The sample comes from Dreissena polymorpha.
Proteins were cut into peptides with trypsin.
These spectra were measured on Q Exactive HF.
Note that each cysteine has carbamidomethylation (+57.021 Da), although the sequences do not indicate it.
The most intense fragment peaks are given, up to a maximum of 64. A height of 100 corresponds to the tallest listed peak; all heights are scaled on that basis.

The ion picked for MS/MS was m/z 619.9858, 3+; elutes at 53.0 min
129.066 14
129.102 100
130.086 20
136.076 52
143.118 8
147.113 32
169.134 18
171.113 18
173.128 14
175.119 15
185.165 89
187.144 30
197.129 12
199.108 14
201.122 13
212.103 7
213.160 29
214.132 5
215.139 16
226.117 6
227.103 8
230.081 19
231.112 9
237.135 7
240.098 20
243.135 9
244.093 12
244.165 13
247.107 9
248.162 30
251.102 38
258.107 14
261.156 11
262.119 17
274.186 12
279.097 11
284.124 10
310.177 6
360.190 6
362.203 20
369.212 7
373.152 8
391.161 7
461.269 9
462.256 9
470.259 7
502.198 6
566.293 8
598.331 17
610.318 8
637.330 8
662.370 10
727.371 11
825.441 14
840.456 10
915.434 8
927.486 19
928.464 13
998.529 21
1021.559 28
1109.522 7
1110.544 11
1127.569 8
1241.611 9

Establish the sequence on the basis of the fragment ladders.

From precursor m/z 619.9858 and charge 3+, the neutral mass comes to 1856.936 Da.

In the y series, reading runs from the C-terminus and begins at water plus a proton (19.018):
y1 147.113: +128.095 = K
y2 261.156: +114.043 = N
y3 362.203: +101.047 = T
y4 461.269: +99.066 = V
y5 598.331: +137.062 = H
y6 727.371: +129.040 = E
y7 840.456: +113.085 = L/I
y8 927.486: +87.030 = S
y9 998.529: +71.043 = A
y10 1127.569: +129.040 = E
y11 1241.611: +114.042 = N
MH+ exceeds the last y ion by 616.33, corresponding to a stretch of undetermined residues

Reading the b ions from the N-terminus, with a proton (1.007) as the start:
b2 213.160: +212.153 = possibly L/I + V
b4 470.259: +257.099 = possibly A + W, or C(+57.02) + P, or E + Q

b 470.259 plus y 1241.611 differs from the neutral mass plus two protons by 147.08 = F

The steps fix [212.153][257.099]FNEASLEHVTNK, where a mass stands for residues that they leave open. Any L could be I.

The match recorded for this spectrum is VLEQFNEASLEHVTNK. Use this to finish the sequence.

Gap 212.153 -> VL (212.152)
Gap 257.099 -> EQ (257.101)
Calculated mass 1856.927 Da; observed 1856.936 Da.

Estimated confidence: 99%
Ion assignments: 129.102 -> y(1)-H2O+, 130.086 -> y(1)-NH3+, 147.113 -> y(1)+, 185.165 -> a(2)+, 213.160 -> b(2)+, 261.156 -> y(2)+, 362.203 -> y(3)+, 373.152 -> int FNE-H2O, 391.161 -> int FNE, 461.269 -> y(4)+, 470.259 -> b(4)+, 598.331 -> y(5)+, 727.371 -> y(6)+, 840.456 -> y(7)+, 927.486 -> y(8)+, 998.529 -> y(9)+, 1110.544 -> y(10)-NH3+, 1127.569 -> y(10)+, 1241.611 -> y(11)+